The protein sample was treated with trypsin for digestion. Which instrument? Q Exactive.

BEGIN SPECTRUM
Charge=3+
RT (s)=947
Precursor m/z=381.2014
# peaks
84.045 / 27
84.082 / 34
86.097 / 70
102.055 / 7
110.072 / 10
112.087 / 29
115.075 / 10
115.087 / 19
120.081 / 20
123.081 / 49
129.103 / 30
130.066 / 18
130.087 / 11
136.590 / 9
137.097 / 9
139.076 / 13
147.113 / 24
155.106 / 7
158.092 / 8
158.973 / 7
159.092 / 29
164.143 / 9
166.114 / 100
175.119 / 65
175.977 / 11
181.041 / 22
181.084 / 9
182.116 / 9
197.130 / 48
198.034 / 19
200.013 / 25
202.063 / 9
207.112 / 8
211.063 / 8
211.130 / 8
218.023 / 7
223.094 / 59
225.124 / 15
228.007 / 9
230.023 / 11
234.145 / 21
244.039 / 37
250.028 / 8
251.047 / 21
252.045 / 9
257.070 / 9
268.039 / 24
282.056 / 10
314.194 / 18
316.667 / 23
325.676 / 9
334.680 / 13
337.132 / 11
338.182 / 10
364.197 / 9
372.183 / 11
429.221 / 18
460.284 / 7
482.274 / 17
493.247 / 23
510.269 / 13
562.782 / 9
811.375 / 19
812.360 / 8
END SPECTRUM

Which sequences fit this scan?
[Gln->pyro-Glu]-QLREWDRR
ID confidence: 98%

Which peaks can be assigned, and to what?
175.12 = y1, 166.11 = y2^2, 316.67 = y4^2, 225.12 = b2, 510.27 = b4, 811.38 = b6, 158.09 = y1-NH3, 314.19 = y2-NH3, 429.22 = y3-NH3, 372.18 = y5-H2O^2, 207.11 = b2-H2O, 364.20 = b3-NH3, 84.05 = a1, 197.13 = a2, 482.27 = a4, 86.10 = L/I immonium, 102.06 = E immonium, 112.09 = R-NH3 immonium, 159.09 = W immonium

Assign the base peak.
The ion y2^2 accounts for m/z 166.114: the last 2 residues (RR), charge 2+.

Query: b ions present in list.
b2, b4 and b6.

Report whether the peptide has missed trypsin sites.
The chain stayed uncut after R3 and R7, which makes 2.

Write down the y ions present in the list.
y1, y2 and y4.